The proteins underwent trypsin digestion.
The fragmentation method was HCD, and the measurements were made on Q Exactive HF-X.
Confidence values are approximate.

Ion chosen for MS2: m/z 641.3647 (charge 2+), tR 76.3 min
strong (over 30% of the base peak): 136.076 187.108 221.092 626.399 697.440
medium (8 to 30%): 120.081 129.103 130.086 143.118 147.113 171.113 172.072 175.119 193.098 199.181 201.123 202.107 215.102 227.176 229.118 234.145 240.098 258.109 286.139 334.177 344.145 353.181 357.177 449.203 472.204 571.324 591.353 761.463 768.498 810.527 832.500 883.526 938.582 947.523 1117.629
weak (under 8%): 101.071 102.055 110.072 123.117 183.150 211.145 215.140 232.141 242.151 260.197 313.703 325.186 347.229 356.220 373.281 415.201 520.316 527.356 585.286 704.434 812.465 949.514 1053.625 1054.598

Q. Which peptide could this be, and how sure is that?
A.
#1 DVEQLAPALLGR (99%)

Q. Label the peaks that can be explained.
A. 175.119 [y1]; 232.141 [y2]; 626.399 [y6]; 313.703 [y6^2]; 697.440 [y7]; 810.527 [y8]; 938.582 [y9]; 215.102 [b2]; 344.145 [b3]; 472.204 [b4]; 585.286 [b5]; 187.108 [a2]; 357.177 [internal VEQ]; 101.071 [immonium Q]; 102.055 [immonium E]
Another precursor seems to contribute: YGLDAGLAM(+15.99)IIK, charge 2, m/z 640.85; its peaks: 147.113 [y1]; 221.092 [b2]; 260.197 [y2]; 334.177 [b3]; 373.281 [y3]; 449.203 [b4]; 520.316 [y4]; 591.353 [y5]; 704.434 [y6]; 761.463 [y7]; 832.500 [y8]; 947.523 [y9]; 1117.629 [y11]